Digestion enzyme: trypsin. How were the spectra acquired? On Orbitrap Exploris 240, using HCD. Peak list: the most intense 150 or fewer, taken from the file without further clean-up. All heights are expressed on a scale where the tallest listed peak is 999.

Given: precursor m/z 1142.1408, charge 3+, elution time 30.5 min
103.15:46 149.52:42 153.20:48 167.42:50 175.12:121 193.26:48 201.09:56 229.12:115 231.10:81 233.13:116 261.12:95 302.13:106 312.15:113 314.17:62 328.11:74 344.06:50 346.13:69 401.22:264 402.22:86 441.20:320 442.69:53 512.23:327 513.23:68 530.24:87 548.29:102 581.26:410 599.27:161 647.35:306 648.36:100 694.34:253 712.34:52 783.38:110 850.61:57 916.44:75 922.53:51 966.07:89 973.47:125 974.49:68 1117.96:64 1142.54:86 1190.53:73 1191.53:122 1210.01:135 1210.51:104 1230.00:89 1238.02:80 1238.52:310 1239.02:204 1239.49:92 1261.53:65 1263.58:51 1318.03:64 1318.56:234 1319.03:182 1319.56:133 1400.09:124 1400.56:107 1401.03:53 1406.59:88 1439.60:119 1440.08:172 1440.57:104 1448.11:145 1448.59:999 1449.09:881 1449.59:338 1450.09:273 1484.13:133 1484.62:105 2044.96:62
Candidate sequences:
#1 LDTEAPYC[Carbamidomethyl]GPSSYNQGQESGAGC[Carbamidomethyl]GPGDVFPER plus a sodium ion in place of a proton (+21.982 Da), site not determined: 40%
Peak annotations: y1 at 175.12 | b2 at 229.12 | TEA internal at 302.13 | b3-H2O at 312.15 | DTE-H2O internal at 328.11 | DTE internal at 346.13 | y3 at 401.22 | y3 isotope at 402.22 | b4-H2O at 441.20 | b5-H2O at 512.23 | b5-H2O isotope at 513.23 | b5 at 530.24 | y4 at 548.29 | y5 at 647.35 | y8 at 916.44 | y9 at 973.47 | y11 at 1190.53 | y24++ at 1238.02 | y25++ at 1318.03 | y27-NH3++ at 1439.60 | y27++ at 1448.11